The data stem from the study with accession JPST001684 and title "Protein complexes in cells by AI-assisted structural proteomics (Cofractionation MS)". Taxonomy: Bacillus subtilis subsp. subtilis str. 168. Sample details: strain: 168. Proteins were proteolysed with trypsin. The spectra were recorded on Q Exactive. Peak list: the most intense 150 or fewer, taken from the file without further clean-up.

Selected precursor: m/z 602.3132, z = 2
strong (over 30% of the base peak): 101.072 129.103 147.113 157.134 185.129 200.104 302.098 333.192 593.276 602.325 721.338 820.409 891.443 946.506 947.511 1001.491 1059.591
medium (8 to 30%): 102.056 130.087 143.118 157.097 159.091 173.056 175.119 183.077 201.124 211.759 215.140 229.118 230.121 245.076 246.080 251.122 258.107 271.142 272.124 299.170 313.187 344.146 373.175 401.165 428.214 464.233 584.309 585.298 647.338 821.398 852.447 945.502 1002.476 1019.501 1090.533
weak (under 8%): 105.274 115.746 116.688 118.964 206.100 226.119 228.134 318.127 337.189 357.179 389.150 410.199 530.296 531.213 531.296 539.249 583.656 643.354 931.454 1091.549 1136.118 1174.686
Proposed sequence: IAQAVQEMWK
Conf.: 90%
Other candidates: LAQAVQEMWK, 5%
Mass alone cannot separate the I and L versions.
Chemical formula: C54H86N14O15S
Theoretical neutral mass: 1202.6118 Da
Share of listed intensity explained: 48%
Cleavages seen: 9 of 9
Organism: Bacillus subtilis
Interpreted peaks (best match): 147.113 y1, 333.192 y2, 464.233 y3, 593.276 y4, 721.338 y5, 820.409 y6, 891.443 y7, 1019.501 y8, 1090.533 y9, 185.129 b2, 313.187 b3, 129.103 y1-H2O, 130.087 y1-NH3, 1001.491 y8-H2O, 1002.476 y8-NH3, 157.134 a2, 271.142 internal AQA, 299.170 internal QAV, 357.179 internal VQE, 389.150 internal QEM, 428.214 internal AVQE, 101.072 imm. Q, 102.056 imm. E, 159.091 imm. W